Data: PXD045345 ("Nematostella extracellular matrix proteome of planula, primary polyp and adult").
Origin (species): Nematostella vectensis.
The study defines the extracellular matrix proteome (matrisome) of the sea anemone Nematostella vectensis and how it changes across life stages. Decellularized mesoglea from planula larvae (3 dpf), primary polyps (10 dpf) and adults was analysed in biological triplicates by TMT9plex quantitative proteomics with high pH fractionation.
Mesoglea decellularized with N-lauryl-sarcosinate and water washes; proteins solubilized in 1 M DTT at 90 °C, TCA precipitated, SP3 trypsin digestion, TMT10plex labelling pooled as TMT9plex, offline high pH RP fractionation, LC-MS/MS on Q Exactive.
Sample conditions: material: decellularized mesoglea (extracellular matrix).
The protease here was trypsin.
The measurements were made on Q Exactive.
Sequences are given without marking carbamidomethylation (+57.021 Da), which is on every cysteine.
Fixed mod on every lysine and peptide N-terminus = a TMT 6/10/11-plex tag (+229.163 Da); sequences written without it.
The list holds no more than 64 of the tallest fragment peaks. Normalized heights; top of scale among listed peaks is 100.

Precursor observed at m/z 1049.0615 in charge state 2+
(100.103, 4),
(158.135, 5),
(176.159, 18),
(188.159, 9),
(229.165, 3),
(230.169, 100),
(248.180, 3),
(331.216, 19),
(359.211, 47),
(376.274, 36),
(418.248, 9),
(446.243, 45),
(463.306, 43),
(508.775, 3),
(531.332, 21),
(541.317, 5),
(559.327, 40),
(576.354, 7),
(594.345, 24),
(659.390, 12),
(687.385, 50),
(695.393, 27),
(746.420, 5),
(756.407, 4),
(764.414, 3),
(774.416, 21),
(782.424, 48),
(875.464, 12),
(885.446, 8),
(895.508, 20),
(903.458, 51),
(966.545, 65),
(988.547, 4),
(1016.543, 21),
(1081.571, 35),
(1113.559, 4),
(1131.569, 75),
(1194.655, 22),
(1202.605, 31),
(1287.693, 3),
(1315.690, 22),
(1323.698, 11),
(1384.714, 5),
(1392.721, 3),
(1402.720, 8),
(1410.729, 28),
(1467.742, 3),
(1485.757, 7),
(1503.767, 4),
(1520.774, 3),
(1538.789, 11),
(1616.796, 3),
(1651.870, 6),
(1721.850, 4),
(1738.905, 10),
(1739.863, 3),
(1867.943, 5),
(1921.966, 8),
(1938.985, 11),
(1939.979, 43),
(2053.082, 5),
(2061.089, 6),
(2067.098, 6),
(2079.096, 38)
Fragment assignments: 376.274 y1 +K, 463.306 y2 +S, 594.345 y3 +M, 695.393 y4 +T, 782.424 y5 +S, 895.508 y6 +L, 966.545 y7 +A, 1081.571 y8 +D, 1194.655 y9 +I, 1323.698 y10 +E, 1410.729 y11 +S, 1538.789 y12 +Q, 1651.870 y13 +L, 1738.905 y14 +S, 359.211 b1 +E, 446.243 b2 +S, 559.327 b3 +L, 687.385 b4 +Q, 774.416 b5 +S, 903.458 b6 +E, 1016.543 b7 +I, 1131.569 b8 +D, 1202.605 b9 +A, 1315.690 b10 +L, 1402.720 b11 +S, 1503.767 b12 +T, 1721.850 b14 +MS, 764.414 y5-H2O, 1392.721 y11-H2O, 1520.774 y12-H2O, 541.317 b3-H2O, 756.407 b5-H2O, 885.446 b6-H2O, 1113.559 b8-H2O, 1384.714 b11-H2O, 1485.757 b12-H2O, 1616.796 b13-H2O, 331.216 a1, 418.248 a2, 531.332 a3, 659.390 a4, 746.420 a5, 875.464 a6, 988.547 a7, 1287.693 a10, 230.169 cleaved tag
Leading candidate: ESLQSEIDALSTMSK
Reliability: 99%
Could also be: -
Formula: C83[13C]8H155N19[15N]2O32S
Error: +0.4 ppm
Intensity explained: 85%
Backbone bonds with an ion: 14 of 14
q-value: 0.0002
From protein: Tripeptidyl-peptidase 2 (NEMVEDRAFT_v1g176183, A7T1C0)
Species: Nematostella vectensis
Order not fixed by the main ion series: none